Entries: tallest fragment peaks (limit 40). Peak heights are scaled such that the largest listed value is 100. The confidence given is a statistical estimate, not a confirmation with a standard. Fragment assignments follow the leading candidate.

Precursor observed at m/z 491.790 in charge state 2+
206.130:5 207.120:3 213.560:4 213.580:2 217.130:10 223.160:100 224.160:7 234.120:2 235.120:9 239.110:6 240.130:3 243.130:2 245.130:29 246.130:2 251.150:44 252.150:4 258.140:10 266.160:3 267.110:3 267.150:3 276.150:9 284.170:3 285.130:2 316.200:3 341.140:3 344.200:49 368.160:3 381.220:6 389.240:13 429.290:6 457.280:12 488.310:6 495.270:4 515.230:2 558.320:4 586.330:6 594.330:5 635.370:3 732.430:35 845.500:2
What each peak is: {"251.150": "b2", "732.430": "y6", "389.240": "y3", "457.280": "internal IPFV", "258.140": "y2-H2O", "276.150": "y2", "488.310": "y4", "594.330": "b5", "495.270": "b4", "635.370": "y5", "845.500": "y7"}
Proposed sequence: HIPFVIEK
Estimated probability: 0.99
Formula: C48H75N11O11
Calculated mass: 981.5648 Da
Backbone bonds with an ion: 6 of 7
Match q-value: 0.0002
Source protein: 2-hydroxyacyl-CoA lyase 1 (Hacl1, Q8CHM7)
Position in protein: 149-156
Organism: Rattus norvegicus
Order taken from the database: E7-K8

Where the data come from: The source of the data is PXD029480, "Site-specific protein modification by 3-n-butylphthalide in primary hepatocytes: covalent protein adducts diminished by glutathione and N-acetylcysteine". Derived from Rattus norvegicus. Proteolysis was carried out with trypsin. Spectrometer: Q Exactive HF-X.